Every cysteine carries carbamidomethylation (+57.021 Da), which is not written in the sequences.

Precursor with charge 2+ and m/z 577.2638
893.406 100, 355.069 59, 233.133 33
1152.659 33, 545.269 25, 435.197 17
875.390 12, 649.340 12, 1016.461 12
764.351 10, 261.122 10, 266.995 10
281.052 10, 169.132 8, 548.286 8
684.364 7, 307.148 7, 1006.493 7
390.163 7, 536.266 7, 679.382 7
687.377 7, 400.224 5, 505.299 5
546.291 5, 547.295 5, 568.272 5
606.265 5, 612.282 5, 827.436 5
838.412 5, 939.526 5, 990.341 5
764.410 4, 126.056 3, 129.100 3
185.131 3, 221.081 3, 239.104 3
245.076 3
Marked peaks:
* 307.148 = y2+ +CK
* 435.197 = y4+ +GA
* 548.286 = y5+ +L
* 649.340 = y6+ +T
* 764.351 = y7+ +D
* 893.406 = y8+ +E
* 1006.493 = y9+ +I
* 261.122 = b2+ +M[Oxidation]I
* 390.163 = b3+ +E
* 129.100 = y1-H2O+
* 875.390 = y8-H2O+
* 233.133 = a2+
* 545.269 = parent-CH4SO++
* 245.076 = int ED
Top hit: M[Oxidation]IEDTLGACK - 99%
PTMs: oxidation on M1
Mass error: -2.1 ppm
Explained intensity: 52%
Bond coverage: 7 of 9
Observed mass: 1152.513 Da
Residues whose order the peaks leave open: G7-A8, C9-K10

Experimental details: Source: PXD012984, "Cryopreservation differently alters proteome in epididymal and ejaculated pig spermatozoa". Sample from Sus scrofa domesticus. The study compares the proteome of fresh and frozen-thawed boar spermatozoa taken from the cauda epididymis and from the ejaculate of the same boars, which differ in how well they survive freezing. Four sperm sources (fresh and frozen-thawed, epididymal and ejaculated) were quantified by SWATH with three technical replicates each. Recorded for this sample: material: spermatozoa. The protease here was trypsin. Instrument used: TripleTOF 5600.